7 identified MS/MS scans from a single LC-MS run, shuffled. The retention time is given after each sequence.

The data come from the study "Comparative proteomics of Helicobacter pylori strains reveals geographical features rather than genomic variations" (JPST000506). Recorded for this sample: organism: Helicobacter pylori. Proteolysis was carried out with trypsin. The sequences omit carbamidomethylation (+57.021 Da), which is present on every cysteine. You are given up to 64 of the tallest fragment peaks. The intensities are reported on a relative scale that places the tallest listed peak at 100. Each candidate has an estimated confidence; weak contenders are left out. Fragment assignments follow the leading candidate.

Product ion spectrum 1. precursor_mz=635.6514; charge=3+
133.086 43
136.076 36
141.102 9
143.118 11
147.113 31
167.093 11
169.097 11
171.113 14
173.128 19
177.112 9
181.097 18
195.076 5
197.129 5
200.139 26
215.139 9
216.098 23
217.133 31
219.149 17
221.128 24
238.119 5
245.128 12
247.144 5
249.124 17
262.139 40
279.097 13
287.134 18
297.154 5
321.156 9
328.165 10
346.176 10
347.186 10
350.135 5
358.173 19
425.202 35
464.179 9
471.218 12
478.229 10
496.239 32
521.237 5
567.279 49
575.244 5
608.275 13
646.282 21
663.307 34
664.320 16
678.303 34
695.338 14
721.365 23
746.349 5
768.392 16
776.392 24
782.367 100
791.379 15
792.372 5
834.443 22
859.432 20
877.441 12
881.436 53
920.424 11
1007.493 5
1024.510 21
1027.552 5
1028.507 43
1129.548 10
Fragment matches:
136.076,Y immonium
147.113,y1
197.129,IT-18 internal
200.139,b2
215.139,IT internal
216.098,SQ internal
219.149,FV-28 internal
221.128,TF-28 internal
247.144,FV internal
249.124,TF internal
262.139,y2
279.097,YD internal
287.134,SQA internal
346.176,b3-17
350.135,YDA internal
358.173,SQAA internal
425.202,y3
464.179,YDAN internal
478.229,b4
496.239,y4
567.279,y5
646.282,b6-17
663.307,b6
678.303,y6-17
695.338,y6
776.392,b7
782.367,y7
859.432,b8-18
877.441,b8
881.436,y8
1024.510,b9
1028.507,y9
1129.548,y10
Candidate: AKYDANITFVSQAAYDK [firm, 99%]
Retention time: 55.4 min

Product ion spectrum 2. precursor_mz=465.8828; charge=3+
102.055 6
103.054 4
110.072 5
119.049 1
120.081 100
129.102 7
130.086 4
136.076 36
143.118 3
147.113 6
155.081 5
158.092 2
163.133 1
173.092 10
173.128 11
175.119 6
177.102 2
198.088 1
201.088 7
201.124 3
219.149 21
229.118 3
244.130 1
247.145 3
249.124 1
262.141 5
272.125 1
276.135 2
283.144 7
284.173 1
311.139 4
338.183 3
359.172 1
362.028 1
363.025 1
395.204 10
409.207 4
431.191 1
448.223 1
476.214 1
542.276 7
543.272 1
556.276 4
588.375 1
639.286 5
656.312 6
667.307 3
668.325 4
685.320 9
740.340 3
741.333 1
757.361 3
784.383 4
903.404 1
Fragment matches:
102.055,E immonium
120.081,F immonium
136.076,Y immonium
158.092,y1-17
173.092,a2
175.119,y1
201.088,b2
244.130,a3
272.125,b3
276.135,AGF internal
311.139,b4-18
338.183,y2
395.204,y3
448.223,a5
476.214,b5
542.276,y4
639.286,b6
656.312,y5
757.361,y6
903.404,y7-17
Candidate: AEAGFYTNFGYR [good, 90%]; else AEGAFYTNFGYR [speculative, 5%]
Retention time: 73.2 min

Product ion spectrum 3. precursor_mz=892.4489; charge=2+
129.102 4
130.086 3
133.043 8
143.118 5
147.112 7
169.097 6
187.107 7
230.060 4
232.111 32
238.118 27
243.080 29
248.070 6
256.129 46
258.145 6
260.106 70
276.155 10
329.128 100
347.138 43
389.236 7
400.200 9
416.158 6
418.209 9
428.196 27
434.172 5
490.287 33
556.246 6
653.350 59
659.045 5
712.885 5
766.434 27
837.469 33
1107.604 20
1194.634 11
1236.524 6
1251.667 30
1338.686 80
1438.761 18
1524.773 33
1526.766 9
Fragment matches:
129.102,y1-18
130.086,y1-17
133.043,C(cam) immonium
147.112,y1
169.097,SV-18 internal
187.107,SV internal
230.060,CS-18 internal
232.111,a2
248.070,CS internal
258.145,y2-18
260.106,b2
276.155,y2
329.128,b3-18
347.138,b3
389.236,y3
428.196,b4-18
434.172,CSVS internal
490.287,y4
653.350,y5
766.434,y6
837.469,y7
1107.604,y10
1194.634,y11
1251.667,y12
1338.686,y13
Candidate: VCSVSGSGNVAIYTIEK [firm, 99%]
Retention time: 37.3 min

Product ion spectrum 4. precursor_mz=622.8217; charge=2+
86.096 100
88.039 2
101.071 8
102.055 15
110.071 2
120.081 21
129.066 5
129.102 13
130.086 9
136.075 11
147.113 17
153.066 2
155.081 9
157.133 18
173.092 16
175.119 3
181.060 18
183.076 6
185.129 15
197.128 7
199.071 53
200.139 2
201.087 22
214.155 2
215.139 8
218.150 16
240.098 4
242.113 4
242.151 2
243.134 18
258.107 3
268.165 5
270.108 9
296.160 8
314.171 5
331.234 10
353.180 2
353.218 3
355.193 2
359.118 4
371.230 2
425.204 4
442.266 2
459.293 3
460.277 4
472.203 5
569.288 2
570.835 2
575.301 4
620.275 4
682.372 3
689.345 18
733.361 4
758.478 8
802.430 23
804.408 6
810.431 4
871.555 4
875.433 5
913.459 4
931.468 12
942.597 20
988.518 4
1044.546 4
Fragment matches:
86.096,L/I immonium
88.039,D immonium
102.055,a1
129.102,y1-18
130.086,y1-17
147.113,y1
157.133,AL-28 internal
173.092,a2
183.076,b2-18
185.129,AL internal
200.139,y2-18
201.087,b2
215.139,LE-28 internal
218.150,y2
243.134,LE internal
296.160,b3-18
314.171,b3
331.234,y3
359.118,NDE internal
425.204,b4-18
442.266,y4-18
460.277,y4
472.203,EIND internal
575.301,y5
689.345,y6
802.430,y7
913.459,y8-18
931.468,y8
Candidate: EALEINDELAK [firm, 99%]
Retention time: 20.2 min

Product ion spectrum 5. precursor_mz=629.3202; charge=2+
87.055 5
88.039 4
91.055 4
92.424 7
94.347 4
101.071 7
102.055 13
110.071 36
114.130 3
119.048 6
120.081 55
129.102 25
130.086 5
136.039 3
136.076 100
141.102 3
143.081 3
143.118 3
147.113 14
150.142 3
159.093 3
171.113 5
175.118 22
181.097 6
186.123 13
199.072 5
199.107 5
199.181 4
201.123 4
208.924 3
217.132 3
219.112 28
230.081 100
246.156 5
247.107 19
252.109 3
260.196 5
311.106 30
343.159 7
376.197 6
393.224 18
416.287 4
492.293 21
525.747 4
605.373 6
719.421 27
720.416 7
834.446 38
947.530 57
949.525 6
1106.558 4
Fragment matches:
87.055,N immonium
88.039,D immonium
120.081,F immonium
136.076,Y immonium
175.118,y1
219.112,FA internal
246.156,y2
247.107,b2-64
311.106,b2
343.159,LDN internal
376.197,y3-17
393.224,y3
492.293,y4
605.373,y5
719.421,y6
834.446,y7
947.530,y8
Candidate: YM[+15.9949]LDNLVFAR [firm, 99%]
Retention time: 117.0 min

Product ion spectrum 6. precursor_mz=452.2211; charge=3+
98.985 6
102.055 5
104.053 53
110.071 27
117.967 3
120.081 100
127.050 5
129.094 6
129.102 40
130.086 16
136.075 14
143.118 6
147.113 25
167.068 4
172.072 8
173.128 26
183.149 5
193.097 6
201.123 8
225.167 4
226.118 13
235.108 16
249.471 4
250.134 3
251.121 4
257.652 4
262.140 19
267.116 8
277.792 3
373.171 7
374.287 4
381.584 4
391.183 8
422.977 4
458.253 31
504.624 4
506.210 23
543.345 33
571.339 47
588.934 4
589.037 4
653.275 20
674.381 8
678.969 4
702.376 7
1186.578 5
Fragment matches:
102.055,E immonium
104.053,M immonium
120.081,F immonium
129.102,y1-18
130.086,y1-17
147.113,y1
201.123,b3^2+
262.140,y2
373.171,y3-18
391.183,y3
458.253,b4
506.210,y4
543.345,a5
571.339,b5
653.275,y5
674.381,a6
702.376,b6
Candidate: RIMGLMFDEDK [firm, 99%]
Retention time: 72.3 min

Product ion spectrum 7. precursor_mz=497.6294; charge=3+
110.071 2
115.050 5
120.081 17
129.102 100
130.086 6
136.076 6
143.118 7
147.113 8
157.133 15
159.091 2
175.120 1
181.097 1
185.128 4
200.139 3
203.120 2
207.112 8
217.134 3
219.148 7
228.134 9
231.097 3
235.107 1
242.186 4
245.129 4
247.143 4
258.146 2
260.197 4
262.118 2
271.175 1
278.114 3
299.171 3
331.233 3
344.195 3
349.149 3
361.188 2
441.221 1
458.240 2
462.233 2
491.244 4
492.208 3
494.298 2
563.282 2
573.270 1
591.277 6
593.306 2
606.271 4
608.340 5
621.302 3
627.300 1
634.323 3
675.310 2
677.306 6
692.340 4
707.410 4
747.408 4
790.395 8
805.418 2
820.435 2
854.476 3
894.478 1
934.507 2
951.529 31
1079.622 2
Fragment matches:
115.050,b2
120.081,F immonium
129.102,y1-18
130.086,y1-17
136.076,Y immonium
147.113,y1
200.139,a3
228.134,b3
242.186,y2-18
260.197,y2
271.175,a4
299.171,b4
331.233,y3
344.195,PFV internal
349.149,NYA internal
361.188,FVN internal
458.240,PFVN internal
462.233,NYAI internal
494.298,y4
608.340,y5
621.302,PFVNY internal
692.340,PFVNYA internal
707.410,y6
854.476,y7
934.507,y8-17
951.529,y8
1079.622,y9
Candidate: GGIAIKPFVNYAIK [firm, 99%]
Likely co-fragmented peptide: TEFNVILADSGAEK, 3+, precursor 498.59. Ions: b2 231.097, y5 491.244, b4 492.208, b5 591.277, y6 606.271, y7 677.306, y8 790.395
Retention time: 86.9 min